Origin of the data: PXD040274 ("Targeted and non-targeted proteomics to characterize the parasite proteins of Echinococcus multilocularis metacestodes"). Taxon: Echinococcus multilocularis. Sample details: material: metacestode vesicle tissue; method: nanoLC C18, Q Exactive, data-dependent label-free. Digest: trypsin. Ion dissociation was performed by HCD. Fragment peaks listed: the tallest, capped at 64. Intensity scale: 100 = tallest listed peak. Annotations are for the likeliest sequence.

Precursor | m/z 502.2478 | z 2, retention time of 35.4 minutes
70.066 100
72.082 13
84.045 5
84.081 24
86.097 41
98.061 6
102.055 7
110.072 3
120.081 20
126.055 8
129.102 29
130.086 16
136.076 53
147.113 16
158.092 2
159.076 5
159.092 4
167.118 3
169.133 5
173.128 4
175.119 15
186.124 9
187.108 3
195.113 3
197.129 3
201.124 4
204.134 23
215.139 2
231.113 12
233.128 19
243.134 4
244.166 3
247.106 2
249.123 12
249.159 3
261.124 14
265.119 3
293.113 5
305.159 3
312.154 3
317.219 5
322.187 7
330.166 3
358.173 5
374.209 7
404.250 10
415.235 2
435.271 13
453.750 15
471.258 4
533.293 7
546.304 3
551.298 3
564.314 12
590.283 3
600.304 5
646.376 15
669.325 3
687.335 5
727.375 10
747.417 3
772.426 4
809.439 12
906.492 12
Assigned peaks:
175.12,y1
322.19,y2
435.27,y3
564.31,y4
727.38,y5
158.09,y1-NH3
305.16,y2-NH3
546.30,y4-H2O
102.06,a1
249.12,a2
84.05,immonium E-H2O
86.10,immonium L/I
120.08,immonium F
136.08,immonium Y
Matches:
* EFYELFR: firm, 99%
Mass error: -0.0 ppm | Bonds covered: 5 of 6 | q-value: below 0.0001 | Species: Echinococcus multilocularis | Observed mass: 1002.481 Da | Order not fixed by the main ion series: E1-F2